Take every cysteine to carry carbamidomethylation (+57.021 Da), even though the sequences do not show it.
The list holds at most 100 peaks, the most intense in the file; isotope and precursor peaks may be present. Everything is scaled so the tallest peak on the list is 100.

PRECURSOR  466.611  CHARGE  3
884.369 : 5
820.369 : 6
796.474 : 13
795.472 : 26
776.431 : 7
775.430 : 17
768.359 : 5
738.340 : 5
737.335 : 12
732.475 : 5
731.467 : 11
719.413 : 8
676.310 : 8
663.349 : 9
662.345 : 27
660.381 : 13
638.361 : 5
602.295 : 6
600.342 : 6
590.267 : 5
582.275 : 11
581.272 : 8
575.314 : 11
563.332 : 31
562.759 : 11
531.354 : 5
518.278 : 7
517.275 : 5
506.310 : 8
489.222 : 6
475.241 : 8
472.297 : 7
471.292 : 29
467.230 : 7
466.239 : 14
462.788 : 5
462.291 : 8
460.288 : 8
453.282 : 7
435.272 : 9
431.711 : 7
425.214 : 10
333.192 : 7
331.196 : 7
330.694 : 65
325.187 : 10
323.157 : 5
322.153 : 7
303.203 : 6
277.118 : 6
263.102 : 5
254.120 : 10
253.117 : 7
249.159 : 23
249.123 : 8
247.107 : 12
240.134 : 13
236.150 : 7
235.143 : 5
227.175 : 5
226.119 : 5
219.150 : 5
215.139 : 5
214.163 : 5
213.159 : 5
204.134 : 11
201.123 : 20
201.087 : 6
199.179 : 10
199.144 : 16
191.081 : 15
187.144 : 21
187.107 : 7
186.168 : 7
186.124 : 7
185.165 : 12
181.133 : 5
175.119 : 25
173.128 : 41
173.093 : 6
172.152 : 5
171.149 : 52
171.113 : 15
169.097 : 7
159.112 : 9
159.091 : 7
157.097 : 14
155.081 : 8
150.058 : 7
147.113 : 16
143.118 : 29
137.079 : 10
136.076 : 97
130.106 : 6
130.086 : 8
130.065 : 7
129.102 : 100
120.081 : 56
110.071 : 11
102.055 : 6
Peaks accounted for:
y1: 147.113
y2: 204.134
y3: 303.203
y5: 471.292
y5 2+: 236.150
y9: 795.472
y10 2+: 462.291
y12 2+: 600.342
b2: 199.144
y1-H2O: 129.102
y1-NH3: 130.086
y2-H2O: 186.124
y2-NH3: 187.107
b2-H2O: 181.133
a2: 171.149
int. PAG: 226.119
int. PAGV: 325.187
imm(E): 102.055
imm(F): 120.081
y1-H2O M+1: 130.106
a2 M+1: 172.152
y10 2+ M+1: 462.788
y5 M+1: 472.297
y9 M+1: 796.474
Candidate: VVFEKPAGVPAVGK
Match probability: 90%
Calculated mass: 1396.8078 Da | Intensity explained: 31% | Specificity: one end was not made by the enzyme

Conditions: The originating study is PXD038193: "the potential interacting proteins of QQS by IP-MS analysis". Sample from Arabidopsis thaliana. The proteins underwent trypsin digestion. Acquisition: HCD on LTQ.